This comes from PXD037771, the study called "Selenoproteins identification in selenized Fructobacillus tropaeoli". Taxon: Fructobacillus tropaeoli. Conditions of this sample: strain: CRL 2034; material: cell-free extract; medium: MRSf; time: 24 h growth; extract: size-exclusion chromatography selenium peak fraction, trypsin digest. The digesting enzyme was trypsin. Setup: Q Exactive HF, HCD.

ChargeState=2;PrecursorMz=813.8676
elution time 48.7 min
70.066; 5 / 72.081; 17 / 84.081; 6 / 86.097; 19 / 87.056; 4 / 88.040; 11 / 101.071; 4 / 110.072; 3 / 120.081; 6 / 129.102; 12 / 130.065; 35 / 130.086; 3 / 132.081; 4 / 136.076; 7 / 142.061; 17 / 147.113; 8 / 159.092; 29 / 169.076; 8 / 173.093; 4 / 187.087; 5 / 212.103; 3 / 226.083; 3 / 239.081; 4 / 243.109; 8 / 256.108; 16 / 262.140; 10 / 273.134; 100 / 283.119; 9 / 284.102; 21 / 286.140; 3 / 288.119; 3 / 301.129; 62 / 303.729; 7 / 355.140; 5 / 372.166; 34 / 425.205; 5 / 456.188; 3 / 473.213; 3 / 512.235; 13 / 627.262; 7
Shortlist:
#1 NWATGEVLEDSYDK: very high
Modified residues: none | Theoretical neutral mass: 1625.7209 Da | Intensity explained: 76% | Bond coverage: 8 of 13 | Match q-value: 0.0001 | Neutral mass: 1625.721 Da
Assignments: 273.134: a2 | 301.129: b2 | 372.166: b3 | 159.092: immonium W | 284.102: b2-NH3 | 86.097: immonium L/I | 72.081: immonium V | 512.235: y4 | 129.102: y1-H2O | 88.040: immonium D | 262.140: y2 | 283.119: b2-H2O | 147.113: y1 | 627.262: y5 | 136.076: immonium Y | 84.081: immonium K-NH3 | 355.140: b3-NH3 | 425.205: y3 | 173.093: int(AT) | 87.056: a1 | 286.140: int(GEV) | 473.213: b4 | 130.086: y1-NH3 | 456.188: b4-NH3 | 288.119: int(TGE)